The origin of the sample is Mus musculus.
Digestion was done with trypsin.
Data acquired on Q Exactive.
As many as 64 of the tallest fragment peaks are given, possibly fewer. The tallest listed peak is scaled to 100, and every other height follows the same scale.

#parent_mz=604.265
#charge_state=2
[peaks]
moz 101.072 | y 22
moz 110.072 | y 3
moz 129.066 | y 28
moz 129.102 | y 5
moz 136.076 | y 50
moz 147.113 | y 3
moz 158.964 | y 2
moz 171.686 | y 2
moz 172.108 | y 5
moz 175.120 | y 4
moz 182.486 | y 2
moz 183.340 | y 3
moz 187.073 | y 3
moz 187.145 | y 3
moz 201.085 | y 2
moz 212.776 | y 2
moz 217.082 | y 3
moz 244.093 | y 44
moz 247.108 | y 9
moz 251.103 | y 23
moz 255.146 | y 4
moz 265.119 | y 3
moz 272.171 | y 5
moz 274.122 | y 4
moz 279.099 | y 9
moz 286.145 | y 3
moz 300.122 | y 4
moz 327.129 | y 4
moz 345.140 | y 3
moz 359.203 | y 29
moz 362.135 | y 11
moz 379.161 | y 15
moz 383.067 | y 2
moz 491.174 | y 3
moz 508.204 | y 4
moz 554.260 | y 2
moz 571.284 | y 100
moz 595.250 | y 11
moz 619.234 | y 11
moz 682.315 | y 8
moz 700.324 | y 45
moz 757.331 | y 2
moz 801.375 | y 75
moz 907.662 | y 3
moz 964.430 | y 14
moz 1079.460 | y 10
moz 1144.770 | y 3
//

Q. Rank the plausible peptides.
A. GADYTEPDSPR (0.99)

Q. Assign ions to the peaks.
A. a2 (101.072), b2 (129.066), immonium Y (136.076), y1 (175.120), internal AD (187.073), b3 (244.093), internal YT-H2O (247.108), internal DY-CO (251.103), y2-NH3 (255.146), internal YT (265.119), y2 (272.171), internal DY (279.099), y5++ (286.145), y3 (359.203), b5 (508.204), y5-NH3 (554.260), y5 (571.284), b6-H2O (619.234), y6-H2O (682.315), y6 (700.324), y7 (801.375), y8 (964.430), y9 (1079.460)

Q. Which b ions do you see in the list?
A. b2, b3 and b5.

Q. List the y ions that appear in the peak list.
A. y1, y2, y3, y5, y6, y7, y8 and y9.

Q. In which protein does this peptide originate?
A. Voltage-dependent P/Q-type calcium channel subunit alpha-1A (Cacna1a, P97445), residues 2295 to 2305.

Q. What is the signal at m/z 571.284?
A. Peak at m/z 571.284, assigned y5: the last 5 residues (PDSPR), charge 1+.